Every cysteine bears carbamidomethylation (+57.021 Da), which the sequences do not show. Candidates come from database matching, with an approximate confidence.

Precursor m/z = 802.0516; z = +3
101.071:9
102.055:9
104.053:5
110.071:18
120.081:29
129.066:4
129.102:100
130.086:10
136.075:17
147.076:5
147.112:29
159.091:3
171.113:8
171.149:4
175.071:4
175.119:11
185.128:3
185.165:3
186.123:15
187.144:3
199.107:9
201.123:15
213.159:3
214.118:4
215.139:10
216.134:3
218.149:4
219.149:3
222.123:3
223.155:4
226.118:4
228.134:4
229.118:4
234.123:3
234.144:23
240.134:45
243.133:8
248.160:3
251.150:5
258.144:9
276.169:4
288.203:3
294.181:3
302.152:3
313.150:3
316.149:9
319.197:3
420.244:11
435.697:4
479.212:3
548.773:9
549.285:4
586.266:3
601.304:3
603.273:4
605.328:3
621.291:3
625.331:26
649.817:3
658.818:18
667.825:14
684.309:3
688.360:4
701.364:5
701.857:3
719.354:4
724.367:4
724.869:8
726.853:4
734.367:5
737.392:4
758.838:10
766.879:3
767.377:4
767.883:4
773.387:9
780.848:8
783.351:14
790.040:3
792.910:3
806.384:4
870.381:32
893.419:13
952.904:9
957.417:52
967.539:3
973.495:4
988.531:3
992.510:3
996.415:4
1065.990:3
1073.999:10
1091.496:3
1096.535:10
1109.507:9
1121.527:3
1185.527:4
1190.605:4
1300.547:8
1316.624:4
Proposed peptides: {"EKSEFKLEIDDLSSSM[Oxidation]ESVSK": 0.99}
Modified residues: oxidation on M16
Formula: C101H166N24O41S
Theoretical neutral mass: 2403.1363 Da
Mass error: -1.4 ppm
Matched intensity: 62%
Cleavages seen: 12 of 20
Protein match: Myosin-3 (MYH3, P11055)
Location: 1221-1241
Organism: Homo sapiens
Neutral mass: 2403.133 Da
Interpreted peaks: 147.112 -> y1 +K | 234.144 -> y2 +S | 420.244 -> y4 +SV | 549.285 -> y5 +E | 783.351 -> y7 +SM[Oxidation] | 870.381 -> y8 +S | 435.697 -> y8++ | 957.417 -> y9 +S | 479.212 -> y9++ | 1185.527 -> y11 +DL | 1300.547 -> y12 +D | 1073.999 -> y19++ | 258.144 -> b2 +EK | 621.291 -> b5 +SEF | 667.825 -> b11++ | 724.367 -> b12++ +L | 767.883 -> b13++ +S | 129.102 -> y1-H2O | 130.086 -> y1-NH3 | 216.134 -> y2-H2O | 719.354 -> y7-CH4SO | 806.384 -> y8-CH4SO | 893.419 -> y9-CH4SO | 1121.527 -> y11-CH4SO | 240.134 -> b2-H2O | 603.273 -> b5-H2O | 973.495 -> b8-H2O | 601.304 -> b10-H2O++ | 1316.624 -> b11-H2O | 658.818 -> b11-H2O++ | 102.055 -> a1 | 147.076 -> int(SS-CO) | 175.071 -> int(SS) | 201.123 -> int(LS) | 215.139 -> int(LE-CO) | 229.118 -> int(ID) | 243.133 -> int(LE) | 276.169 -> int(FK) | 316.149 -> int(DLS) | 104.053 -> immonium M | 120.081 -> immonium F

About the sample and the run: Source species: Homo sapiens. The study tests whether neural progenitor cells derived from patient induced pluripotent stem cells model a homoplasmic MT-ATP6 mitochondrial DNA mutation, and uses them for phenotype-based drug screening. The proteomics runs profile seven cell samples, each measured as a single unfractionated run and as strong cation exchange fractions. Experimental condition: method: strong cation exchange fractionation; extract: strong cation exchange peptide fraction; fraction: SCX fraction X. Digestion protease: trypsin. Precursors were fragmented using HCD.